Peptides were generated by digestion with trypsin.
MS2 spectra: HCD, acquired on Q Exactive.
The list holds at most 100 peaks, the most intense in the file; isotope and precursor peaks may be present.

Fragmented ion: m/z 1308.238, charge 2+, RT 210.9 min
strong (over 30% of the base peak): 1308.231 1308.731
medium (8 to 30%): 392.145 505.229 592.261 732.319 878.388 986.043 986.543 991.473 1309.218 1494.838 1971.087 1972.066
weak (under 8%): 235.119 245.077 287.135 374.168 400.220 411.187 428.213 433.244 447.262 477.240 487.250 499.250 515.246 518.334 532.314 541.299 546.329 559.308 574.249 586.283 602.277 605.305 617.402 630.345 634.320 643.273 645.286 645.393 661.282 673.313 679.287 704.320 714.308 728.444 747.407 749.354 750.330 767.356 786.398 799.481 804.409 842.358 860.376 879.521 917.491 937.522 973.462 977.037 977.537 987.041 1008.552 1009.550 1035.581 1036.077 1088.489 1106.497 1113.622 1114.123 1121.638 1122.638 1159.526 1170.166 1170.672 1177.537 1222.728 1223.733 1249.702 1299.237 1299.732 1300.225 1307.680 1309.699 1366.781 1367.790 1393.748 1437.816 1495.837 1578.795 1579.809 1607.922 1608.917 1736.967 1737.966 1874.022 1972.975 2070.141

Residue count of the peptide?
Residues: 27.

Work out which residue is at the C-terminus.
The residue is arginine (R).

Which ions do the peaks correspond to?
y_7 (728.44), y_8 +A (799.48), y_13 (1222.73), y_15 +GS (1366.78), y_16 +A (1437.82), y_17 +G (1494.84), y_18 +I (1607.92), y_19 +E (1736.97), y_20 +H (1874.02), y_20++ (937.52), y_21 +P (1971.09), y_21++ (986.04), y_22 +V (2070.14), y_22++ (1035.58), y_24++ +GV (1113.62), y_25++ +L (1170.17), b_4 (447.26), b_5 +V (546.33), b_6 +V (645.39), b_8 +PH (879.52), b_9 +E (1008.55), b_10 +I (1121.64), b_12 +GA (1249.70), b_14 +GS (1393.75), y_21-H2O++ (977.04), a_5 (518.33), a_6 (617.40), precursor-H2O++ (1299.24), precursor++ (1308.23), internal PHEI (477.24), internal PHEIGA (605.31), y_21-H2O++ M+1 (977.54), y_21++ M+1 (986.54), y_21++ M+2 (987.04), b_9 M+1 (1009.55), y_22++ M+1 (1036.08), y_24++ M+1 (1114.12), b_10 M+1 (1122.64), y_25++ M+1 (1170.67), y_13 M+1 (1223.73), precursor-H2O++ M+1 (1299.73), precursor-H2O++ M+2 (1300.23), precursor++ M+1 (1308.73), precursor++ M+2 (1309.22), precursor++ M+3 (1309.70), y_15 M+1 (1367.79), y_17 M+1 (1495.84), y_18 M+1 (1608.92), y_19 M+1 (1737.97), y_21 M+1 (1972.07)

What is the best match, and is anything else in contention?
YLLGVVPHEIGAGSPAAALAAQAVLAR
Assignment confidence: 0.99

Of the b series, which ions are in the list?
b4, b5, b6, b8, b9, b10, b12 and b14.

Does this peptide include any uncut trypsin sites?
It has none.

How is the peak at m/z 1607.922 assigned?
The annotation at m/z 1607.922 is y_18, which stands for the last 18 residues (IGAGSPAAALAAQAVLAR), charge 1+.